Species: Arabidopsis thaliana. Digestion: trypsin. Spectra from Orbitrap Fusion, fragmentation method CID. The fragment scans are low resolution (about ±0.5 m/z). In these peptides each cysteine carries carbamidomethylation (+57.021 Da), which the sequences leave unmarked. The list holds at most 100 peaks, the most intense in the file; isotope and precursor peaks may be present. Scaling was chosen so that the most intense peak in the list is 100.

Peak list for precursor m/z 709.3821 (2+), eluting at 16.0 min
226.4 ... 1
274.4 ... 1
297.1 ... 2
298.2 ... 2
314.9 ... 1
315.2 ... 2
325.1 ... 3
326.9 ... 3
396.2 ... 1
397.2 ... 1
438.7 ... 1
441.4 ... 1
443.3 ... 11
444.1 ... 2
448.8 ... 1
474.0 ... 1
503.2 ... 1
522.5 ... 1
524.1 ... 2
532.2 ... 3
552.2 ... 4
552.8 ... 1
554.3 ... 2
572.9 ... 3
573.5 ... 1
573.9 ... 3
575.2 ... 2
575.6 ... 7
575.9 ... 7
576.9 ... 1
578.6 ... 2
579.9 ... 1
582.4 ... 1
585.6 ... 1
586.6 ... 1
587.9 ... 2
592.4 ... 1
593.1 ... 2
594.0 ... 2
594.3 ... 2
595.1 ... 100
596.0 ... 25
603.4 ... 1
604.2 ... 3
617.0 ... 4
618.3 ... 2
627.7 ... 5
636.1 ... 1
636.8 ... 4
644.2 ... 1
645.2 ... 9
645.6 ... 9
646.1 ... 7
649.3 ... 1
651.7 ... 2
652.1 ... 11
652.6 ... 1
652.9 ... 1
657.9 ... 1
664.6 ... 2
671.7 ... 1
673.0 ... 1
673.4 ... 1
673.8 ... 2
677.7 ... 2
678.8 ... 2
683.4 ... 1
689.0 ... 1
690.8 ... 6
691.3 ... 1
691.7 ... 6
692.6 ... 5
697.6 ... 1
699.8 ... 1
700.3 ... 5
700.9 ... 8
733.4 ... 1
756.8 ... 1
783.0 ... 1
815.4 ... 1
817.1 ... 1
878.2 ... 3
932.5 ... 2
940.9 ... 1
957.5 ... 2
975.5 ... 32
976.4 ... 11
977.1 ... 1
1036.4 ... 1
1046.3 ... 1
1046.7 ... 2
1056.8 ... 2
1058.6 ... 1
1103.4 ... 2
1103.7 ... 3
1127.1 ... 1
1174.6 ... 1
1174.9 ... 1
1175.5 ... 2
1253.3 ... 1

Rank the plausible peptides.
KGEKPPHGTQNPK [high, 99%]

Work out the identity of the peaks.
y9 at 975.5; y10 at 1103.7; y11 2+ at 617.0; y12 2+ at 645.2; b4 at 443.3; b3-H2O at 297.1; prec-H2O 2+ at 700.3; b4 iso1 at 444.1; y9 iso1 at 976.4

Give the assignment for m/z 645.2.
m/z 645.2, ion y12 2+, the last 12 residues (GEKPPHGTQNPK), charge 2+.

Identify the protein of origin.
NADH dehydrogenase [ubiquinone] flavoprotein 2, mitochondrial (At4g02580, O22769), residues 215 to 227 (other genes whose proteins hold it: 2).

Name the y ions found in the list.
y9, y10, y11 and y12.